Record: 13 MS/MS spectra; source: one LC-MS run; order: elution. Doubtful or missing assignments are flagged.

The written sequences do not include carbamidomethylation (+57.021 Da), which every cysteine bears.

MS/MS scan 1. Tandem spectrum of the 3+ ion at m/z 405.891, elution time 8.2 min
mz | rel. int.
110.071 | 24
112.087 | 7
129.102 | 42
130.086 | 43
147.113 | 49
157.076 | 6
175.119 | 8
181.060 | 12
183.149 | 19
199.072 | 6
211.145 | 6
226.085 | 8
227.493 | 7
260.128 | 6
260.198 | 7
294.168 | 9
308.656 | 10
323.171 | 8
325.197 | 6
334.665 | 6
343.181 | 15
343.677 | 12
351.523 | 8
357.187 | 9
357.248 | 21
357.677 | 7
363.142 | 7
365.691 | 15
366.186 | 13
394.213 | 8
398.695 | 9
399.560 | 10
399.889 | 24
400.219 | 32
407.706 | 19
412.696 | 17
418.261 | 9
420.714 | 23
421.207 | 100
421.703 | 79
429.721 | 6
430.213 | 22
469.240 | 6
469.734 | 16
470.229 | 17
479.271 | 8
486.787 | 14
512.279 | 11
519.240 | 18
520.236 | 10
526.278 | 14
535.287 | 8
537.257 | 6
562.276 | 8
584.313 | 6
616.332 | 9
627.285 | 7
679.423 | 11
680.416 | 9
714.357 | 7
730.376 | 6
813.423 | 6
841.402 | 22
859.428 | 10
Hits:
* Q[+0.9840]NHRPPQPLK: 60%
* QN[+0.9840]HRPPQPLK: 40%
Same sequence; the site is what is uncertain.
Interpreted peaks, assuming the first: 421.207 is b7-18^2+, 421.703 is b7-17^2+, 147.113 is y1, 130.086 is y1-17, 129.102 is y1-18, 400.219 is p-17^3+, 399.889 is p-18^3+, 110.071 is immonium H, 841.402 is b7-18, 430.213 is b7^2+, 357.248 is y3, 183.149 is internal-PL-28, 519.240 is b4-18, 470.229 is b8-17^2+, 469.734 is b8-18^2+, 486.787 is y8^2+, 526.278 is b9-18^2+, 366.186 is b6^2+, 679.423 is y6, 308.656 is b5-18^2+, 859.428 is b7, 520.236 is b4-17, 418.261 is y7^2+, 294.168 is internal-HR, 226.085 is b2-18, 535.287 is b9^2+, 323.171 is internal-PPQ, 112.087 is immonium R-17, 363.142 is b3-18, 260.198 is y2, 537.257 is b4, 211.145 is internal-PL, 260.128 is b4-18^2+

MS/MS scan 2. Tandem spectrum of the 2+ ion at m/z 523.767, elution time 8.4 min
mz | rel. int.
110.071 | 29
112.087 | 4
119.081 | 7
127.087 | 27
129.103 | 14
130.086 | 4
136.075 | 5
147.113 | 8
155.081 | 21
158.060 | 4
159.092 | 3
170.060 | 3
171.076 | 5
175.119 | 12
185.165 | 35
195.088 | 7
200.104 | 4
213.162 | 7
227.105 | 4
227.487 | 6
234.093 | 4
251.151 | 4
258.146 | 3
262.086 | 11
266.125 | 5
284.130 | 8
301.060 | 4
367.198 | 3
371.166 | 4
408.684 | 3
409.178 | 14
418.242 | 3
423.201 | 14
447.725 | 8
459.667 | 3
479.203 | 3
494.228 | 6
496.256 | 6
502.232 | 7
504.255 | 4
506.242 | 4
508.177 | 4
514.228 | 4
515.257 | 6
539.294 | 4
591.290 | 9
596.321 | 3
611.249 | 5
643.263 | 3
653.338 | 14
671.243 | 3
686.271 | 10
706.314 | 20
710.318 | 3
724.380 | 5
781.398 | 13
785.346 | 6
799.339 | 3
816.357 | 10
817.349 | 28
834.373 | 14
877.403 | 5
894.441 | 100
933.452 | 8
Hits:
* IVQN[+0.9840]SHGYK: 99%
Interpreted peaks: 185.165 is a2, 110.071 is immonium H, 817.349 is y7-17, 706.314 is y6, 834.373 is y7, 409.178 is y7-17^2+, 129.103 is y1-18, 816.357 is y7-18, 591.290 is y5, 147.113 is y1, 933.452 is y8, 213.162 is b2, 515.257 is p-17^2+, 136.075 is immonium Y, 504.255 is y4, 130.086 is y1-17, 408.684 is y7-18^2+, 367.198 is y3

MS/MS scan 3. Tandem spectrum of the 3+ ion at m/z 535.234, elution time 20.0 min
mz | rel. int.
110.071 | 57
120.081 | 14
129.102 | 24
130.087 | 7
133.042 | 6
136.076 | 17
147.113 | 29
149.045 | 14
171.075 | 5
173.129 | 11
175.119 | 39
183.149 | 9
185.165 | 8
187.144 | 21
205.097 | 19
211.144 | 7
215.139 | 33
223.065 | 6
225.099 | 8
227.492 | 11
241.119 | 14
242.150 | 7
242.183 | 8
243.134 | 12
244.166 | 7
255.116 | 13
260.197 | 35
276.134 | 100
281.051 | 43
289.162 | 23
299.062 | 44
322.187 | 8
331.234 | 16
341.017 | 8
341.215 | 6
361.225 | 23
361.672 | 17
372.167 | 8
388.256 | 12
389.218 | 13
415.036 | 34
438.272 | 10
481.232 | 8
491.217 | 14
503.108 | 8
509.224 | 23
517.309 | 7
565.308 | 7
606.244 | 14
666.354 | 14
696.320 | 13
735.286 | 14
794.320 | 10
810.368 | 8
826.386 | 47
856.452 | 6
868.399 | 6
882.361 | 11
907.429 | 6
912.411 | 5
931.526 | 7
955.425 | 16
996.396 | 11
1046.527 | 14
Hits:
* HSFHVNFEDSDNR: 99%
Interpreted peaks: 110.071 is immonium H, 175.119 is y1, 289.162 is y2, 509.224 is b4, 361.672 is b6^2+, 606.244 is y5, 491.217 is y4, 120.081 is immonium F, 735.286 is y6, 255.116 is b4^2+, 996.396 is y8, 882.361 is y7, 372.167 is b3, 481.232 is a4, 225.099 is b2

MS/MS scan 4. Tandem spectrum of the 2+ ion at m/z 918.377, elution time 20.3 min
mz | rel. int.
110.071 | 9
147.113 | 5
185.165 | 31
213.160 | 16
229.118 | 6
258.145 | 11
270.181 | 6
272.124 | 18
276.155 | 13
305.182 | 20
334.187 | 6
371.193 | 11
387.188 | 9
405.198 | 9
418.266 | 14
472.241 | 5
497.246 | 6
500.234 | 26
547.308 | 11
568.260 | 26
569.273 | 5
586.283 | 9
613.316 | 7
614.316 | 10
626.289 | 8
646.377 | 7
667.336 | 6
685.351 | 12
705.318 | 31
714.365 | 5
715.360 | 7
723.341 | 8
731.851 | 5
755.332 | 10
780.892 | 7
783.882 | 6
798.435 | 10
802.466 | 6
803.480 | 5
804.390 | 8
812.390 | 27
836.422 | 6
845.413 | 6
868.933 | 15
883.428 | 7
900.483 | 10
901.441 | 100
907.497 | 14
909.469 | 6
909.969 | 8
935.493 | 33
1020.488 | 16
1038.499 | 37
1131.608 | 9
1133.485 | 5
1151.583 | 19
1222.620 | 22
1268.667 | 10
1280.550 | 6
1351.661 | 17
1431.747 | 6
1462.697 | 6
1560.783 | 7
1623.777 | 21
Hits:
* ECAGHFEQMASGSMHR via the M+1 peak: 60%
Interpreted peaks: 110.071 is immonium H, 1280.550 is y11, 1133.485 is y10

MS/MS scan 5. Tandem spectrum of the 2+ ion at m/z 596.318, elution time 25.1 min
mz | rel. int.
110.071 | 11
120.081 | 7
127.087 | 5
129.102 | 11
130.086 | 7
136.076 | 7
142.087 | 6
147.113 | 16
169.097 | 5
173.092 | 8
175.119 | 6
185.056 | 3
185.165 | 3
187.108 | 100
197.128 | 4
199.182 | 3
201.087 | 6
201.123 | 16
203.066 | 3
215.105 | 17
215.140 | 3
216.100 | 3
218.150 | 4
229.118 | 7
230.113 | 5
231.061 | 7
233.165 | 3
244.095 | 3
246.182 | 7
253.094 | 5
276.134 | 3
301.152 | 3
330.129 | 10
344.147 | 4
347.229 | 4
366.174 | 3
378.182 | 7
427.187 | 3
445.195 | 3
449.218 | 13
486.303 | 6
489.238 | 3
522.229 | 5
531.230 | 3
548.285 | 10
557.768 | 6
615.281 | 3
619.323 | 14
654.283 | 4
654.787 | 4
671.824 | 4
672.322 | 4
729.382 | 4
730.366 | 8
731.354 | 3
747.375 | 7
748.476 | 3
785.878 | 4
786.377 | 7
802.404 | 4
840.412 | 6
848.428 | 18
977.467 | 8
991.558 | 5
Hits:
* AENEFVNLKK: 30%
Interpreted peaks: 147.113 is y1, 129.102 is y1-18, 173.092 is a2, 120.081 is immonium F, 130.086 is y1-17, 201.087 is b2, 991.558 is y8, 748.476 is y6

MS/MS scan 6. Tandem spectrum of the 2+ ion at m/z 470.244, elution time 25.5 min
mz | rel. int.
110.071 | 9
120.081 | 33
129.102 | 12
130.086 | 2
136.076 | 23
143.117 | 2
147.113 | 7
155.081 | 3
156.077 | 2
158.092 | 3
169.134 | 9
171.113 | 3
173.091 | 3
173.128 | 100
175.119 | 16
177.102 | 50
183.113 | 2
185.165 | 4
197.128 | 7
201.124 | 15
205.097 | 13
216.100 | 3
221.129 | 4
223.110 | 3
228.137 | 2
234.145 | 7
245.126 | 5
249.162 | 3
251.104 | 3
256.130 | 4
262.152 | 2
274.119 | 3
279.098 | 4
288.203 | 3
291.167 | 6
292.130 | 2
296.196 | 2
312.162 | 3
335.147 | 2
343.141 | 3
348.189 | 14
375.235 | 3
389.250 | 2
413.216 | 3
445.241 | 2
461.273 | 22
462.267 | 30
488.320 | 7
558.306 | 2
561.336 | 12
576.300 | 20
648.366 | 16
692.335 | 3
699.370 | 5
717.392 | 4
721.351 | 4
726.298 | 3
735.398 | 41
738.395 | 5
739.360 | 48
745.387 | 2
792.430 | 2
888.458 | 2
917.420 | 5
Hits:
* SLYN[+0.9840]LGGSK: 99%
Interpreted peaks: 173.128 is a2, 739.360 is y7, 136.076 is immonium Y, 461.273 is y5, 576.300 is y6, 201.124 is b2, 348.189 is y4, 129.102 is y1-18, 234.145 is y2, 147.113 is y1, 291.167 is y3, 279.098 is internal-YN[+0.9840], 721.351 is y7-18, 171.113 is internal-LG, 251.104 is internal-YN[+0.9840]-28, 143.117 is internal-LG-28, 130.086 is y1-17, 228.137 is internal-LGG, 183.113 is b2-18

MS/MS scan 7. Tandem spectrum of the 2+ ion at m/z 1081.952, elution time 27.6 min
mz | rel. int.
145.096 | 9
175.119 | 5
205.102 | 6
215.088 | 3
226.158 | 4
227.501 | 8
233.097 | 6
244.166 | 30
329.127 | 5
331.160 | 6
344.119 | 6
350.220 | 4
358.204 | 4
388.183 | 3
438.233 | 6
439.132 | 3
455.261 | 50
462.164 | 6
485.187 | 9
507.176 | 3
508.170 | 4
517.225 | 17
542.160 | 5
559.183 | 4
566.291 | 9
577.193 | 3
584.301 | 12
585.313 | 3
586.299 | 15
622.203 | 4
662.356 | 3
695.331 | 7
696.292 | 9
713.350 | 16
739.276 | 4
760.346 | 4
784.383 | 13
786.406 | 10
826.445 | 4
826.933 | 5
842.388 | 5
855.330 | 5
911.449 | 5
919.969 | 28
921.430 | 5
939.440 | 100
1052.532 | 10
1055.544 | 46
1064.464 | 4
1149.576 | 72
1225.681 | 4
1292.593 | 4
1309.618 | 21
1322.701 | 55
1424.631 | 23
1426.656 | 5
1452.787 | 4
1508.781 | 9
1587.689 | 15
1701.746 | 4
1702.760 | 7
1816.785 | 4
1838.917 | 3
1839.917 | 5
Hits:
* MTNN[+0.9840]NYDCPLPEEEPNPK: 98%
Interpreted peaks: 939.440 is y8, 1149.576 is y10, 455.261 is y4, 244.166 is y2, 1424.631 is y12, 1309.618 is y11, 713.350 is y6, 1587.689 is y13, 584.301 is y5, 1052.532 is y9, 485.187 is internal-PEEE, 566.291 is y5-18, 1702.760 is y14 isotope, 695.331 is y6-18, 344.119 is internal-NN[+0.9840]N, 205.102 is a2, 438.233 is y4-17, 233.097 is b2, 462.164 is b4, 842.388 is y7, 921.430 is y8-18, 329.127 is b3-18, 739.276 is b6, 1816.785 is y15, 559.183 is b5-17, 1701.746 is y14, 1292.593 is y11-17, 508.170 is internal-N[+0.9840]NYD, 358.204 is y3, 439.132 is internal-YDC, 215.088 is b2-18

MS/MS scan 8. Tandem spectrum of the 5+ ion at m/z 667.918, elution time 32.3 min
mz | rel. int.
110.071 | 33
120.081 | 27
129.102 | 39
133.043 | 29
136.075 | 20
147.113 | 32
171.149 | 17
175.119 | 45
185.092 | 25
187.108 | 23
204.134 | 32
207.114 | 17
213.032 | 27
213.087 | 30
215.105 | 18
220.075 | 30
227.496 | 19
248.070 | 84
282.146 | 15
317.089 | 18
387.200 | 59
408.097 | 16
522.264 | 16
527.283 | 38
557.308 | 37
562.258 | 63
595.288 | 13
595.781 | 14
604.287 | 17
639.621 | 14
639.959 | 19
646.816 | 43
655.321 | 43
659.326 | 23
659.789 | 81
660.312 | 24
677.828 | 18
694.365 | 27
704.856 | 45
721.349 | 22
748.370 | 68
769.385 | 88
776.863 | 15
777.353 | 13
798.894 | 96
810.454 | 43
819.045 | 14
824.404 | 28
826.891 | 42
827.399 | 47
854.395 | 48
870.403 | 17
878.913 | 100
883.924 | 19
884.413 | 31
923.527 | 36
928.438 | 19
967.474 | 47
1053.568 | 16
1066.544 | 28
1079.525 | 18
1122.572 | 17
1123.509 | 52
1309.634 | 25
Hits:
* VVRPDSDLGERP[+15.9949]AEDNQSFQYDHEAFLGK: 25%
* VVRP[+15.9949]DSDLGERPAEDNQSFQYDHEAFLGK: 10%
Same sequence; the site is what is uncertain.
Interpreted peaks, assuming the first: 769.385 is b7, 827.399 is b15^2+ isotope, 704.856 is b13^2+, 826.891 is b15^2+, 129.102 is y1-18, 110.071 is immonium H, 147.113 is y1, 204.134 is y2, 120.081 is immonium F, 187.108 is y2-17, 721.349 is y12^2+, 136.075 is immonium Y, 883.924 is b16^2+, 677.828 is y11^2+, 1079.525 is y9, 604.287 is y10^2+, 171.149 is a2, 776.863 is y13-17^2+, 595.781 is y10-17^2+, 595.288 is y10-18^2+

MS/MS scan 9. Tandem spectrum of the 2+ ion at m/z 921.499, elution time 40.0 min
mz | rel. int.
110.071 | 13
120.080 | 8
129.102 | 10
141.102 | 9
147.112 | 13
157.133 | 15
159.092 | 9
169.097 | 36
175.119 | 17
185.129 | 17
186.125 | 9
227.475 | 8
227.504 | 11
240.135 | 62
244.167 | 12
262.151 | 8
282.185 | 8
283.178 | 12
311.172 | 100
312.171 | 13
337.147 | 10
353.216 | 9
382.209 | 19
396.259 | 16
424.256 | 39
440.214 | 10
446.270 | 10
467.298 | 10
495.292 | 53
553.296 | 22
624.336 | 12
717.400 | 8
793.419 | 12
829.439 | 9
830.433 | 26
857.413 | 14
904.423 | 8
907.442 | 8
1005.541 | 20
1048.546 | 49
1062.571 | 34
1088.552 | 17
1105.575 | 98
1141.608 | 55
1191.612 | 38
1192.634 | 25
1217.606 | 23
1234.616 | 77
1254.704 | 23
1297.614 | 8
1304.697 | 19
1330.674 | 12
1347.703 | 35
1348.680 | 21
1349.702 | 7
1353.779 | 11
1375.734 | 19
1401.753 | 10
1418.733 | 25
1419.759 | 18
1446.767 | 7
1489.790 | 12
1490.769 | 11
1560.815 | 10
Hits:
* ALPAAAIEGPAYNR[+0.9840]ALSR: 99%
Interpreted peaks: 311.172 is internal-PAAA, 1105.575 is y10, 1234.616 is y11, 240.135 is internal-PAA, 495.292 is b6, 1048.546 is y9, 424.256 is b5, 169.097 is internal-PA, 1347.703 is y12, 1418.733 is y13, 1217.606 is y11-17, 553.296 is y10^2+, 185.129 is b2, 1088.552 is y10-17, 175.119 is y1, 396.259 is a5, 157.133 is a2, 1489.790 is y14, 1330.674 is y12-17, 446.270 is y4, 1560.815 is y15, 467.298 is a6, 141.102 is internal-PA-28, 829.439 is y16^2+, 353.216 is b4, 262.151 is y2, 717.400 is y6, 282.185 is b3

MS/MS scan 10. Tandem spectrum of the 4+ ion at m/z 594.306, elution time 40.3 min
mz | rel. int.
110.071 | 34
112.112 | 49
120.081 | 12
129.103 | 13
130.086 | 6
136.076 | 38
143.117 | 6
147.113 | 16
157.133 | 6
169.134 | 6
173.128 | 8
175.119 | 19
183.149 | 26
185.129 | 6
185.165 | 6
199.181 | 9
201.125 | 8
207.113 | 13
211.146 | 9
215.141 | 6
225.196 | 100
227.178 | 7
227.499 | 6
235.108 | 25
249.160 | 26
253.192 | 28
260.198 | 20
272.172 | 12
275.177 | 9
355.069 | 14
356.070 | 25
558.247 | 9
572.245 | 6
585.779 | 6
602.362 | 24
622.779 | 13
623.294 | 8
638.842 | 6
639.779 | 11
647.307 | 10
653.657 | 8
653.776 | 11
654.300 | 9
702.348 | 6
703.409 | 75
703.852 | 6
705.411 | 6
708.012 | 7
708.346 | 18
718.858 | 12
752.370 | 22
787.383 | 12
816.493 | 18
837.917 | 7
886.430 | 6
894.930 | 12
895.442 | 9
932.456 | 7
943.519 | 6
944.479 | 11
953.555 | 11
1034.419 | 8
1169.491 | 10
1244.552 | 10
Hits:
* [+26.0157]-LLYAVNTHCHADHITGSGLLR: 65%
Interpreted peaks: 225.196 is a2, 703.409 is y7, 112.112 is a1, 136.076 is immonium Y, 110.071 is immonium H, 253.192 is b2, 235.108 is internal-YA, 602.362 is y6, 175.119 is y1, 816.493 is y8, 708.346 is y19^3+ isotope, 207.113 is internal-YA-28, 718.858 is y13^2+, 894.930 is y16^2+, 787.383 is y14^2+, 953.555 is y9, 653.657 is y18^3+, 708.012 is y19^3+, 837.917 is y15^2+, 215.141 is internal-IT, 638.842 is y12^2+

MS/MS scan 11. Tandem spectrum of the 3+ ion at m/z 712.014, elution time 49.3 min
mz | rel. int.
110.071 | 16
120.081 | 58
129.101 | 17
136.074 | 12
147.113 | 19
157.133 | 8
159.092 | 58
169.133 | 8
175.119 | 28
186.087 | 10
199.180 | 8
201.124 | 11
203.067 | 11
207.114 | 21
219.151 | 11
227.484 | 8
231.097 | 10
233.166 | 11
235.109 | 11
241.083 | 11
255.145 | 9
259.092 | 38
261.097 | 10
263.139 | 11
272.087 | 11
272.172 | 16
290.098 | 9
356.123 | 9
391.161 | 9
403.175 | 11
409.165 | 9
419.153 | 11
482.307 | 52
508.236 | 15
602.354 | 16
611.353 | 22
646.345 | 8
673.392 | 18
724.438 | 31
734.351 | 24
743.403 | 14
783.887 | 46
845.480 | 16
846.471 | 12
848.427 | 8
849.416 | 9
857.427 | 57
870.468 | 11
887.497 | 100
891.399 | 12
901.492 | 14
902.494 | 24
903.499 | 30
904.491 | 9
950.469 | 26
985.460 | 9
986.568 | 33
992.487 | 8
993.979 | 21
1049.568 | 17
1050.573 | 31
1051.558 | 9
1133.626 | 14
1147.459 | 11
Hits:
* FSWFVDDVEVNTATTKPR with a sodium ion in place of a proton (+21.982 Da) (unlocalised): 90%
Interpreted peaks: 159.092 is immonium W, 120.081 is immonium F, 857.427 is y15^2+, 783.887 is y14^2+, 175.119 is y1, 950.469 is y16^2+, 734.351 is y13^2+, 207.114 is a2, 993.979 is y17^2+, 673.392 is y6, 602.354 is y5, 272.172 is y2, 235.109 is b2, 1147.459 is b9, 403.175 is b3-18, 870.468 is y8-18, 255.145 is y2-17, 985.460 is y17-17^2+, 848.427 is y15-18^2+

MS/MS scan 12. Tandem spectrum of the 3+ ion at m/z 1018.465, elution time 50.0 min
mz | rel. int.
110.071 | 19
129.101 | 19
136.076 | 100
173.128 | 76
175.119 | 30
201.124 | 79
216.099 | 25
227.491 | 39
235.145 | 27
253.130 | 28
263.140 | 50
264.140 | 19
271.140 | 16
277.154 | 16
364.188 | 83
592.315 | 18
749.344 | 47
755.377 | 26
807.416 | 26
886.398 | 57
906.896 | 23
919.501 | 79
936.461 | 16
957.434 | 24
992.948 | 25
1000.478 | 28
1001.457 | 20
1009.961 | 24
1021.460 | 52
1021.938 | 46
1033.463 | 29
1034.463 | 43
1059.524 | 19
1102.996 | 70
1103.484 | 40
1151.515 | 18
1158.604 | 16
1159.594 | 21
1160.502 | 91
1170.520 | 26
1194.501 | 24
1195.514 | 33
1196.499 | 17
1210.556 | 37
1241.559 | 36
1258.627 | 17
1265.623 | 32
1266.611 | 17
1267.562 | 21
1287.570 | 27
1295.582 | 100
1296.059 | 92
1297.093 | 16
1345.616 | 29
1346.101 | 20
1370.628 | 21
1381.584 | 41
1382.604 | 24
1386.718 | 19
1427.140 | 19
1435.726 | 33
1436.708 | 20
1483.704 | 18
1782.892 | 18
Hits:
* SIYVGN[+0.9840]VDYGATAEELEAHFHGCGSVNR: 80%
* SIYVGNVDYGATAEELEAHFHGCGSVNR via the M+1 peak: 15%
The 1 Da shift has two readings: isotope or deamidation.
Interpreted peaks, assuming the first: 1295.582 is b13-17, 136.076 is immonium Y, 1296.059 is y24^2+, 1160.502 is y21^2+, 364.188 is b3, 201.124 is b2, 173.128 is a2, 1102.996 is y20^2+, 886.398 is y8, 1021.460 is y19^2+, 263.140 is internal-YV, 749.344 is y7, 1241.559 is b12, 175.119 is y1, 1345.616 is y25^2+, 1033.463 is y9, 235.145 is internal-YV-28, 1287.570 is y24-17^2+, 1170.520 is y10, 992.948 is y18^2+, 957.434 is y17^2+, 906.896 is y16^2+, 1267.562 is y23^2+, 1370.628 is y12, 110.071 is immonium H, 1427.140 is y26^2+, 1151.515 is y21-18^2+, 1483.704 is y13, 277.154 is internal-IY

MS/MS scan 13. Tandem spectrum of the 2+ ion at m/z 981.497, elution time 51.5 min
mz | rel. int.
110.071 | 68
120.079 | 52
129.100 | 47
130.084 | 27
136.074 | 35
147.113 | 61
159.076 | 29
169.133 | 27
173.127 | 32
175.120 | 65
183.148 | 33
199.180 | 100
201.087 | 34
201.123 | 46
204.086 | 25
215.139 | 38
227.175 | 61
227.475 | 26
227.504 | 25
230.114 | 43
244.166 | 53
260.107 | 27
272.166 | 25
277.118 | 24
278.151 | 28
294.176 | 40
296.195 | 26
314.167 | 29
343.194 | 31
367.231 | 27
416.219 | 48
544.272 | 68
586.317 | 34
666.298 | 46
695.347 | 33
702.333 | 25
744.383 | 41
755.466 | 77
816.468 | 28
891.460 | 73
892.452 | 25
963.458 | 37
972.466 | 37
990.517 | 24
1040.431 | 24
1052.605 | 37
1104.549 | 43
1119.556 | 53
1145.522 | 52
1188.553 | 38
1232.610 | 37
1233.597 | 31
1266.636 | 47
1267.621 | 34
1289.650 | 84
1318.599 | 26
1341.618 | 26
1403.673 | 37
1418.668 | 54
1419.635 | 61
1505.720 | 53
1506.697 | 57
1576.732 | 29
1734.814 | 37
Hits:
* IISAASEGGANVFTVSYFK via the M+1 peak: 85%
Interpreted peaks: 199.180 is a2, 1289.650 is y12, 891.460 is y7, 544.272 is y4, 227.175 is b2, 147.113 is y1, 1418.668 is y13, 1505.720 is y14, 120.079 is immonium F, 129.100 is y1-18, 1104.549 is y9, 230.114 is internal-SAA, 744.383 is y6, 294.176 is y2, 972.466 is p-17^2+, 1232.610 is y11, 1734.814 is y17, 136.074 is immonium Y, 343.194 is internal-ISAA, 1576.732 is y15, 367.231 is b4-18, 130.084 is y1-17, 296.195 is b3-18, 990.517 is y8

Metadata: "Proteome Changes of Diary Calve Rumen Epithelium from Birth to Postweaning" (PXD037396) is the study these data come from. The specimen is from Bos taurus. The study follows how the rumen epithelium of dairy calves changes in protein make-up from birth to after weaning. Male Holstein calves were sampled at day 0, 30, 60 and 90 of age, five per age. Their rumen epithelium was profiled by label-free shotgun proteomics. The sample: strain: Holstein; material: rumen epithelium. Digested with trypsin. The fragmentation method was HCD, and the measurements were made on Q Exactive HF.